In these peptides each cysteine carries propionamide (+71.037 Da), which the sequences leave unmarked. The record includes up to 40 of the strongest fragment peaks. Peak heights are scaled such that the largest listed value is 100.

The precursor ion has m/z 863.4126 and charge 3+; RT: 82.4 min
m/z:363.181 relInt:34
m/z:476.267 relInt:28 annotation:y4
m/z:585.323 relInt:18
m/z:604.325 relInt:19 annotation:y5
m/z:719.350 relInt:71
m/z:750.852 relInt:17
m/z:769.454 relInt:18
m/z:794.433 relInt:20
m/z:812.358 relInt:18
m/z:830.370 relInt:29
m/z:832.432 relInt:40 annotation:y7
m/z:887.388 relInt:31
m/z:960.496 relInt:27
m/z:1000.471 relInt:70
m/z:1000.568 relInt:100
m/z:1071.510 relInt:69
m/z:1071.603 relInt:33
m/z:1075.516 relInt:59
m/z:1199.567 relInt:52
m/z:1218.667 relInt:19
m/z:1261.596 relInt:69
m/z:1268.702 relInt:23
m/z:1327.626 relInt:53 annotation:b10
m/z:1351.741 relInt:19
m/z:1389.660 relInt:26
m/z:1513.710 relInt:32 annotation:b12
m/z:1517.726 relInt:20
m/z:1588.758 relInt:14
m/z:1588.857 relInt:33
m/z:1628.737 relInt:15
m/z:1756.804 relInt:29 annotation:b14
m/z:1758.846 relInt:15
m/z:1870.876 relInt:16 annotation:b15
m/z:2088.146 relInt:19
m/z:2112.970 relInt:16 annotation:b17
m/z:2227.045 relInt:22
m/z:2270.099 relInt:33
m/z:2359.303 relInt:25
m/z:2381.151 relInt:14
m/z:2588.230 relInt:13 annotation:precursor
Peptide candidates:
1. FDFIYDLFEHVSSRNNQDTLK | 50%
2. something unlisted | 50%
Further peaks fit a co-eluting peptide: VETGILRPGM[Oxidation]VVTFAPVNITTEVK, 3+, precursor 863.15. Ions: 769.454 = b7 | 1000.568 = y9 | 1071.603 = y10 | 1218.667 = y11 | 1268.702 = b12 | 2088.146 = y19 | 2359.303 = y22

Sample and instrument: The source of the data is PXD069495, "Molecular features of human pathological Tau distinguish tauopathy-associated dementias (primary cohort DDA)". Species sampled: Homo sapiens. Sample conditions: material: cerebral cortex; clinical group: chronic traumatic encephalopathy; extract: sarkosyl-insoluble fraction. Proteolysis: trypsin. Instrument: timsTOF Pro.